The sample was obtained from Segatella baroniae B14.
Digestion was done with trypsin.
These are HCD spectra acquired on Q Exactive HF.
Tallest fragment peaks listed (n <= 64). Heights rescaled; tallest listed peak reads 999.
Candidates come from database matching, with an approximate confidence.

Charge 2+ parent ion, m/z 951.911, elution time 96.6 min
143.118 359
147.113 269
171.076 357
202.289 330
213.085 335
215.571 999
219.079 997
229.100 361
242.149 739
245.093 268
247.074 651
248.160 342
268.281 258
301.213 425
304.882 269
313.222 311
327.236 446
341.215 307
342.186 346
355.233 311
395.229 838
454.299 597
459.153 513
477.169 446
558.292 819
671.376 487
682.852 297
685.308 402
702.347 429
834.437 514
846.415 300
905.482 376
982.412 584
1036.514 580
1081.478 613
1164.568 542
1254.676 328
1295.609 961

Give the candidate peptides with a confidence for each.
* DMETMMQMAYLYFTK - almost certain

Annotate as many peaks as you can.
147.113: y1 | 248.160: y2 | 395.229: y3 | 558.292: y4 | 671.376: y5 | 834.437: y6 | 905.482: y7 | 1036.514: y8 | 1164.568: y9 | 1295.609: y10 | 247.074: b2 | 477.169: b4 | 459.153: b4-H2O | 219.079: a2

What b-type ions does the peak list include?
b2 and b4.

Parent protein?
Peptidase, M16 family (PBR_1208, D8DZ96), residues 622 to 636.

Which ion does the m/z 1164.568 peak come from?
m/z 1164.568 is due to y9, that is, the last 9 residues (QMAYLYFTK), charge 1+.

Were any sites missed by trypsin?
Missed sites: 0.